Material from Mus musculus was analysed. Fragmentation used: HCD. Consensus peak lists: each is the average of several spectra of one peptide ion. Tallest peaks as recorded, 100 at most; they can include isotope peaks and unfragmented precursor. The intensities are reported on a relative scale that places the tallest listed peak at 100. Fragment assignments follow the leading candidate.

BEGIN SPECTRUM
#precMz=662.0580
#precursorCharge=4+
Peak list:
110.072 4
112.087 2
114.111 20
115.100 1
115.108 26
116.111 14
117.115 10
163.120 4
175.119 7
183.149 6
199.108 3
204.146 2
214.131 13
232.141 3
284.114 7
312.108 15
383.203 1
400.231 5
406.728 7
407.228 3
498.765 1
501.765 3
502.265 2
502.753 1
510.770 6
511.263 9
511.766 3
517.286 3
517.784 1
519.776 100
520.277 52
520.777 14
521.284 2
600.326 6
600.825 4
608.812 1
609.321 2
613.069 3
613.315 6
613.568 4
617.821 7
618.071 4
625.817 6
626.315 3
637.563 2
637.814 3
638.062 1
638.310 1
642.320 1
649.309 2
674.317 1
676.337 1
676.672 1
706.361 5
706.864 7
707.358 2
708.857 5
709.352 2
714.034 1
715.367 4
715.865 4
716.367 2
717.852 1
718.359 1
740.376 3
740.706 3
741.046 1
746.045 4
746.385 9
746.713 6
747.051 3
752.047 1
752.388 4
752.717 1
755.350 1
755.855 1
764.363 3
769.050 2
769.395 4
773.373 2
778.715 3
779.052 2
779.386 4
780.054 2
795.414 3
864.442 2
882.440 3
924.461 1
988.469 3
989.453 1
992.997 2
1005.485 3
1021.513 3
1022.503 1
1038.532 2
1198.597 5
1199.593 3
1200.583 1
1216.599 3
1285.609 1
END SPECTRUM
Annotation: 175.119 [y1+]; 400.231 [y3+]; 406.728 [y6++]; 1038.532 [y8+]; 519.776 [y8++]; 625.817 [y10++]; 778.715 [y19+++]; 312.108 [b1+]; 383.203 [y3-NH3+]; 795.414 [y6-NH3+]; 924.461 [y7-NH3+]; 1021.513 [y8-NH3+]; 510.770 [y8-H2O++]; 511.263 [y8-NH3++]; 708.857 [y12-H3PO4++]; 517.286 [b8-H3PO4++]; 649.309 [b10-H3PO4++]; 755.350 [b12-H3PO4++]; 284.114 [a1+]; 637.563 [p-H3PO4++++]; 110.072 [imm H]; 112.087 [imm R-NH3]; 114.111 [tag reporter]; 115.108 [tag reporter]; 116.111 [tag reporter]; 117.115 [tag reporter]; 407.228 [y6++ isotope]; 511.766 [y8-NH3++ isotope]; 517.784 [b8-H3PO4++ isotope]; 520.277 [y8++ isotope]; 520.777 [y8++ 2nd isotope]; 521.284 [y8++ 3rd isotope]; 626.315 [y10++ isotope]; 637.814 [p-H3PO4++++ isotope]; 638.062 [p-H3PO4++++ 2nd isotope]; 638.310 [p-H3PO4++++ 3rd isotope]; 709.352 [y12-H3PO4++ isotope]; 755.855 [b12-H3PO4++ isotope]; 779.052 [y19+++ isotope]; 779.386 [y19+++ 2nd isotope]; 1022.503 [y8-NH3+ isotope]
Possible identities:
1) [iTRAQ4plex]-S[Phospho]PITTNHRPS[Phospho]PDPEQQRPQR, probability 0.85
Chemical formula: C101[13C]3H171N36[15N]O40P2
Source protein: Transcription factor ETV6 (Etv6, P97360)
Residues whose order the peaks leave open: P2-S10, P11-D12, P13-E14, Q15-R17, P18-Q19